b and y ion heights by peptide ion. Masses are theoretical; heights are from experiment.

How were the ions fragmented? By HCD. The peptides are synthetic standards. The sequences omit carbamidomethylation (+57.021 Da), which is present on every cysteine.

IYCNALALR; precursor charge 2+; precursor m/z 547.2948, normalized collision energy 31
mz = 817.435, relInt = 100, assignment = y7+
mz = 657.404, relInt = 37, assignment = y6+
mz = 980.498, relInt = 26, assignment = y8+
mz = 472.324, relInt = 15, assignment = y4+
mz = 543.361, relInt = 14, assignment = y5+
mz = 277.155, relInt = 12, assignment = b2+
mz = 359.240, relInt = 12, assignment = y3+
mz = 490.753, relInt = 7, assignment = y8++
mz = 175.119, relInt = 6, assignment = y1+
mz = 409.221, relInt = 6, assignment = y7++
mz = 288.203, relInt = 4, assignment = y2+
mz = 437.185, relInt = 3, assignment = b3+
mz = 622.265, relInt = 2, assignment = b5+
mz = 551.228, relInt = 1, assignment = b4+

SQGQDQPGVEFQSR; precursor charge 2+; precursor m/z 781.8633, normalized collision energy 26
mz = 919.463, relInt = 100, assignment = y8+
mz = 666.321, relInt = 23, assignment = y5+
mz = 216.098, relInt = 19, assignment = b2+
mz = 1162.549, relInt = 13, assignment = y10+
mz = 537.278, relInt = 13, assignment = y4+
mz = 644.263, relInt = 12, assignment = b6+
mz = 1347.629, relInt = 11, assignment = y12+
mz = 1047.522, relInt = 11, assignment = y9+
mz = 516.205, relInt = 11, assignment = b5+
mz = 822.410, relInt = 8, assignment = y7+
mz = 674.318, relInt = 7, assignment = y12++
mz = 401.178, relInt = 7, assignment = b4+
mz = 390.210, relInt = 6, assignment = y3+
mz = 262.151, relInt = 6, assignment = y2+
mz = 897.406, relInt = 6, assignment = b9+
mz = 273.119, relInt = 5, assignment = b3+
mz = 175.119, relInt = 4, assignment = y1+
mz = 765.389, relInt = 4, assignment = y6+
mz = 460.235, relInt = 3, assignment = y8++
mz = 738.347, relInt = 2, assignment = y13++
mz = 1026.449, relInt = 2, assignment = b10+
mz = 1290.607, relInt = 1, assignment = y11+
mz = 645.807, relInt = 1, assignment = y11++

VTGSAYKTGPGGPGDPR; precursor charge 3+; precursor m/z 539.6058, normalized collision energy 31
mz = 272.172, relInt = 100, assignment = y2+
mz = 708.847, relInt = 18, assignment = y15++
mz = 201.123, relInt = 15, assignment = b2+
mz = 759.371, relInt = 9, assignment = y16++
mz = 910.438, relInt = 6, assignment = y10+
mz = 809.390, relInt = 4, assignment = y9+
mz = 175.119, relInt = 3, assignment = y1+
mz = 680.336, relInt = 3, assignment = y14++
mz = 601.302, relInt = 3, assignment = y12++
mz = 752.369, relInt = 3, assignment = y8+
mz = 541.273, relInt = 2, assignment = y5+
mz = 636.820, relInt = 2, assignment = y13++
mz = 655.316, relInt = 2, assignment = y7+
mz = 271.140, relInt = 1, assignment = y5++
mz = 519.770, relInt = 1, assignment = y11++
mz = 598.294, relInt = 1, assignment = y6+
mz = 1038.533, relInt = 1, assignment = y11+
mz = 345.177, relInt = 1, assignment = b4+
mz = 865.441, relInt = 1, assignment = b9+
mz = 416.214, relInt = 1, assignment = b5+
mz = 376.688, relInt = 1, assignment = y8++
mz = 1076.537, relInt = 1, assignment = b12+
mz = 258.145, relInt = 1, assignment = b3+
mz = 299.651, relInt = 1, assignment = y6++
mz = 444.220, relInt = 1, assignment = y4+
mz = 387.199, relInt = 1, assignment = y3+
mz = 405.199, relInt = 1, assignment = y9++

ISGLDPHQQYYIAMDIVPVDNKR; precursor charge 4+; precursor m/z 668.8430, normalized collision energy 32
mz = 728.405, relInt = 100, assignment = y6+
mz = 364.706, relInt = 28, assignment = y6++
mz = 827.473, relInt = 16, assignment = y7+
mz = 201.123, relInt = 12, assignment = b2+
mz = 651.809, relInt = 10, assignment = b11++
mz = 1055.584, relInt = 7, assignment = y9+
mz = 532.284, relInt = 6, assignment = y4+
mz = 417.257, relInt = 6, assignment = y3+
mz = 1302.611, relInt = 5, assignment = b11+
mz = 631.352, relInt = 5, assignment = y5+
mz = 486.256, relInt = 5, assignment = b5+
mz = 940.557, relInt = 5, assignment = y8+
mz = 414.240, relInt = 4, assignment = y7++
mz = 1186.625, relInt = 4, assignment = y10+
mz = 258.145, relInt = 4, assignment = b3+
mz = 175.119, relInt = 4, assignment = y1+
mz = 743.870, relInt = 3, assignment = b13++
mz = 1257.662, relInt = 3, assignment = y11+
mz = 708.351, relInt = 3, assignment = b12++
mz = 866.904, relInt = 3, assignment = b15++
mz = 570.278, relInt = 2, assignment = b10++
mz = 1139.548, relInt = 2, assignment = b10+
mz = 729.705, relInt = 2, assignment = y18+++
mz = 853.760, relInt = 1, assignment = y22+++
mz = 528.296, relInt = 1, assignment = y9++
mz = 593.816, relInt = 1, assignment = y10++
mz = 976.485, relInt = 1, assignment = b9+
mz = 629.335, relInt = 1, assignment = y11++
mz = 1094.054, relInt = 1, assignment = y18++
mz = 1732.800, relInt = 1, assignment = b15+
mz = 1415.695, relInt = 1, assignment = b12+
mz = 848.426, relInt = 1, assignment = b8+
mz = 316.180, relInt = 1, assignment = y5++
mz = 371.229, relInt = 1, assignment = b4+
mz = 809.390, relInt = 1, assignment = b14++
mz = 1370.746, relInt = 1, assignment = y12+
mz = 1486.733, relInt = 1, assignment = b13+
mz = 912.969, relInt = 1, assignment = y15++
mz = 1021.506, relInt = 1, assignment = b18++

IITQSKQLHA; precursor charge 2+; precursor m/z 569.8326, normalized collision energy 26
mz = 456.749, relInt = 100, assignment = y8++
mz = 912.490, relInt = 90, assignment = y8+
mz = 227.175, relInt = 32, assignment = b2+
mz = 513.291, relInt = 30, assignment = y9++
mz = 683.383, relInt = 26, assignment = y6+
mz = 227.114, relInt = 20, assignment = y2+
mz = 811.442, relInt = 19, assignment = y7+
mz = 468.257, relInt = 8, assignment = y4+
mz = 328.223, relInt = 6, assignment = b3+
mz = 406.225, relInt = 6, assignment = y7++

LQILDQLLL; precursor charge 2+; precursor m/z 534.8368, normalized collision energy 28
mz = 132.102, relInt = 100, assignment = y1+
mz = 824.488, relInt = 72, assignment = b7+
mz = 355.234, relInt = 64, assignment = b3+
mz = 937.572, relInt = 57, assignment = b8+
mz = 955.582, relInt = 34, assignment = y8+
mz = 245.186, relInt = 15, assignment = y2+

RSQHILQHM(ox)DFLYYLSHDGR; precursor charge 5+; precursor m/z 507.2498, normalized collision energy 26
mz = 571.258, relInt = 100, assignment = y5+
mz = 509.258, relInt = 88, assignment = b4+
mz = 421.540, relInt = 77, assignment = b10+++
mz = 505.738, relInt = 74, assignment = y8++
mz = 761.883, relInt = 58, assignment = b12++
mz = 484.226, relInt = 48, assignment = y4+
mz = 684.342, relInt = 47, assignment = y6+
mz = 255.133, relInt = 45, assignment = b4++
mz = 637.633, relInt = 40, assignment = y15+++
mz = 705.341, relInt = 40, assignment = b11++
mz = 843.414, relInt = 39, assignment = b13++
mz = 500.775, relInt = 39, assignment = b8++
mz = 562.280, relInt = 38, assignment = y9++
mz = 232.140, relInt = 36, assignment = y2+
mz = 347.167, relInt = 32, assignment = y3+
mz = 424.206, relInt = 32, assignment = y7++
mz = 424.212, relInt = 32, assignment = y10+++
mz = 470.563, relInt = 31, assignment = b11+++
mz = 693.328, relInt = 28, assignment = y11++
mz = 242.617, relInt = 27, assignment = y4++
mz = 372.199, relInt = 27, assignment = b3+
mz = 311.675, relInt = 27, assignment = b5++
mz = 675.328, relInt = 26, assignment = y16+++
mz = 508.258, relInt = 25, assignment = b12+++
mz = 847.406, relInt = 25, assignment = y7+
mz = 286.133, relInt = 24, assignment = y5++
mz = 383.198, relInt = 24, assignment = b9+++
mz = 635.814, relInt = 23, assignment = y10++
mz = 334.186, relInt = 22, assignment = b8+++
mz = 863.485, relInt = 19, assignment = b7+
mz = 631.807, relInt = 18, assignment = b10++
mz = 432.246, relInt = 17, assignment = b7++
mz = 342.675, relInt = 16, assignment = y6++
mz = 511.566, relInt = 16, assignment = y12+++
mz = 1010.469, relInt = 13, assignment = y8+
mz = 616.966, relInt = 13, assignment = b14+++
mz = 562.612, relInt = 12, assignment = b13+++
mz = 557.252, relInt = 10, assignment = y13+++
mz = 924.946, relInt = 9, assignment = b14++
mz = 766.846, relInt = 8, assignment = y12++
mz = 835.375, relInt = 8, assignment = y13++
mz = 622.342, relInt = 8, assignment = b5+
mz = 368.217, relInt = 8, assignment = b6++
mz = 735.426, relInt = 6, assignment = b6+
mz = 375.189, relInt = 3, assignment = y9+++
mz = 574.293, relInt = 2, assignment = b9++
mz = 654.661, relInt = 2, assignment = b15+++
mz = 175.119, relInt = 2, assignment = y1+

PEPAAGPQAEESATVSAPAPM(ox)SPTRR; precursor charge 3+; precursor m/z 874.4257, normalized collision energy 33
mz = 1078.524, relInt = 100, assignment = y21++
mz = 1198.087, relInt = 63, assignment = y24++
mz = 1050.013, relInt = 56, assignment = y20++
mz = 227.103, relInt = 53, assignment = b2+
mz = 937.457, relInt = 41, assignment = y18++
mz = 1114.042, relInt = 40, assignment = y22++
mz = 837.417, relInt = 30, assignment = y16++
mz = 1149.561, relInt = 29, assignment = y23++
mz = 901.939, relInt = 28, assignment = y17++
mz = 175.119, relInt = 21, assignment = y1+
mz = 772.896, relInt = 14, assignment = y15++
mz = 1001.487, relInt = 14, assignment = y19++
mz = 466.230, relInt = 12, assignment = b5+
mz = 514.769, relInt = 12, assignment = y9++
mz = 395.193, relInt = 10, assignment = b4+
mz = 593.803, relInt = 10, assignment = y11++
mz = 324.155, relInt = 9, assignment = b3+
mz = 523.251, relInt = 9, assignment = b6+
mz = 693.862, relInt = 7, assignment = y13++
mz = 729.380, relInt = 5, assignment = y14++

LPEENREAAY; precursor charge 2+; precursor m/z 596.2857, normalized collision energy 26
mz = 539.744, relInt = 100, assignment = y9++
mz = 505.749, relInt = 18, assignment = b9++
mz = 981.427, relInt = 12, assignment = y8+
mz = 182.081, relInt = 9, assignment = y1+
mz = 1078.480, relInt = 8, assignment = y9+
mz = 470.230, relInt = 7, assignment = b8++
mz = 253.118, relInt = 6, assignment = y2+
mz = 852.385, relInt = 6, assignment = y7+
mz = 1010.490, relInt = 5, assignment = b9+
mz = 211.144, relInt = 5, assignment = b2+
mz = 723.342, relInt = 4, assignment = y6+
mz = 939.453, relInt = 4, assignment = b8+
mz = 340.187, relInt = 2, assignment = b3+
mz = 469.229, relInt = 2, assignment = b4+
mz = 491.217, relInt = 1, assignment = y8++
mz = 609.299, relInt = 1, assignment = y5+
mz = 868.416, relInt = 1, assignment = b7+
mz = 434.712, relInt = 1, assignment = b7++
mz = 739.373, relInt = 1, assignment = b6+
mz = 324.155, relInt = 1, assignment = y3+
mz = 583.272, relInt = 1, assignment = b5+
mz = 453.198, relInt = 1, assignment = y4+
mz = 426.696, relInt = 1, assignment = y7++